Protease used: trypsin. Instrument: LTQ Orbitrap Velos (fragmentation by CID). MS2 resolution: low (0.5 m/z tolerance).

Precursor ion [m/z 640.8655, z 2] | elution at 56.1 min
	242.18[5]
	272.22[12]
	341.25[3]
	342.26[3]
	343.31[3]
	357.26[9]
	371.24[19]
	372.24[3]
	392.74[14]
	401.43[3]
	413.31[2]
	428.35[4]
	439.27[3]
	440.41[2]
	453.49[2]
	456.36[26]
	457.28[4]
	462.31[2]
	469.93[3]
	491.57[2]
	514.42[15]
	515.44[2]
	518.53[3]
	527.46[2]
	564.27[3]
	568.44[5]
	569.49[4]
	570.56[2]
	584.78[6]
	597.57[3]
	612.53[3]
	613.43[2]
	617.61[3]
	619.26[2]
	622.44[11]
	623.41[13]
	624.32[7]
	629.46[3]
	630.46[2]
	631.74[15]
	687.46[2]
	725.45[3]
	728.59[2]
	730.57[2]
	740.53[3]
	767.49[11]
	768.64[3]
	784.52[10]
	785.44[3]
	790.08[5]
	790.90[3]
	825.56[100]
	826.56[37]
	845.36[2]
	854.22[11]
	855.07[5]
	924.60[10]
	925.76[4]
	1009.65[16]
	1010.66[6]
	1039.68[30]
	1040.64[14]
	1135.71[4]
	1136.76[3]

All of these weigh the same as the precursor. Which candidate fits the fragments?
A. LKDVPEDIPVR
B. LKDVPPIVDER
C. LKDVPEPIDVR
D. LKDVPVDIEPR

It's D: LKDVPVDIEPR.

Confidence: 99%
Assignments: 272.22 y2+ | 401.43 y3+ | 514.42 y4+ | 629.46 y5+ | 728.59 y6+ | 825.56 y7+ | 413.31 y7++ | 924.60 y8+ | 1039.68 y9+ | 242.18 b2+ | 357.26 b3+ | 456.36 b4+ | 767.49 b7+ | 1009.65 b9+ | 439.27 b4-NH3+ | 428.35 a4+ | 631.74 p-H2O++ | 457.28 b4+ 13C | 515.44 y4+ 13C | 768.64 b7+ 13C | 826.56 y7+ 13C | 925.76 y8+ 13C | 1010.66 b9+ 13C | 1040.64 y9+ 13C